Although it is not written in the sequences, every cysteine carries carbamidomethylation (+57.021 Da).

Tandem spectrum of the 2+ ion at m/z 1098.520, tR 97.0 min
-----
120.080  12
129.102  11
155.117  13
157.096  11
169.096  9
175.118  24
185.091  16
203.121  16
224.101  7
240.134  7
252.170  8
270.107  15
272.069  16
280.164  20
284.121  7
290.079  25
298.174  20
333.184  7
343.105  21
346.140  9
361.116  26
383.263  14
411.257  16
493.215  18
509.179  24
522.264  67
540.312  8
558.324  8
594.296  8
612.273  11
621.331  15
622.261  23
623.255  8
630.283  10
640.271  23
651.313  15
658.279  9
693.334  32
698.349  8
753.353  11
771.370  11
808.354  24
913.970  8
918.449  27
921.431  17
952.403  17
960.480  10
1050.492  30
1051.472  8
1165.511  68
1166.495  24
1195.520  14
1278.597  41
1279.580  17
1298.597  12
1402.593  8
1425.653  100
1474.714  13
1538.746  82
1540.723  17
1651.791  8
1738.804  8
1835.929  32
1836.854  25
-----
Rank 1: ECAPSIIFIDEIDSLCGTR
Estimated confidence: high
PTMs: only the fixed ones | Calculated monoisotopic mass: 2195.0239 Da | Matched intensity: 61% | Bonds covered: 13 of 18 | From protein: Vesicle-fusing ATPase (AXG93_1847s1450, A0A176VH70) | Location: 609-627 | Taxon: Marchantia polymorpha | Order not shown by the fragments: E1-C2, P4-I6, S14-L15, G17-T18
Labelled peaks: 120.080 imm(F), 157.096 internal-PS-CO, 169.096 internal-AP, 175.118 y1, 185.091 internal-PS, 272.069 b2-H2O, 280.164 internal-PSI-H2O, 290.079 b2, 298.174 internal-PSI, 333.184 y3, 343.105 b3-H2O, 361.116 b3, 411.257 internal-PSII, 493.215 y4, 558.324 internal-PSIIF, 640.271 b6-H2O, 658.279 b6, 693.334 y6, 753.353 b7-H2O, 771.370 b7, 808.354 y7, 918.449 b8, 921.431 y8, 1050.492 y9, 1165.511 y10, 1278.597 y11, 1425.653 y12, 1538.746 y13, 1835.929 y16

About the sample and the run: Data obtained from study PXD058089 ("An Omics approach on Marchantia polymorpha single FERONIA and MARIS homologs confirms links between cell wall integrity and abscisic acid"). The sample was taken from Marchantia polymorpha. Digest: trypsin. Fragment spectra were generated by HCD and measured on Q Exactive Plus.